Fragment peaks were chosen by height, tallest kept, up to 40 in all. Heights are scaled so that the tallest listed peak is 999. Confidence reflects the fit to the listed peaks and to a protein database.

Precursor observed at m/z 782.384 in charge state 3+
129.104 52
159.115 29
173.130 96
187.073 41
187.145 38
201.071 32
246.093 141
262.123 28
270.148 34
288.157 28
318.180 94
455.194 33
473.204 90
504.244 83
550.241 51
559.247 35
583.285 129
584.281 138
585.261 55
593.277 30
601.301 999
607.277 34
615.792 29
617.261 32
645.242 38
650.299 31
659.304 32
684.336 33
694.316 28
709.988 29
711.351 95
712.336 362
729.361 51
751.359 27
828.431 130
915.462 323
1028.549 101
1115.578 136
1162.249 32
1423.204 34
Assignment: MNFDHKNETLSISVQPGEGNK
Confidence in the match: high, 99%
Also possible: none
Formula: C99H157N29O35S
Monoisotopic mass: 2344.1118 Da
Order taken from the database: M1-N2, F3-T9, G17-E18, G19-K21
Ion assignments:
y1-H2O 129.104
internal GE 187.073
b2 246.093
internal NF 262.123
internal SIS-H2O 270.148
internal SIS 288.157
y3 318.180
internal PGEGN 455.194
y5 504.244
b9-H2O++ 550.241
b9++ 559.247
y6-H2O 583.285
y6 601.301
b10-NH3++ 607.277
b10++ 615.792
b11-H2O++ 650.299
b11++ 659.304
y7-H2O 711.351
y7-NH3 712.336
y7 729.361
y8 828.431
y9 915.462
y10 1028.549
y11 1115.578

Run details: Source organism: Homo sapiens. The proteins underwent trypsin digestion. Fragmentation | HCD.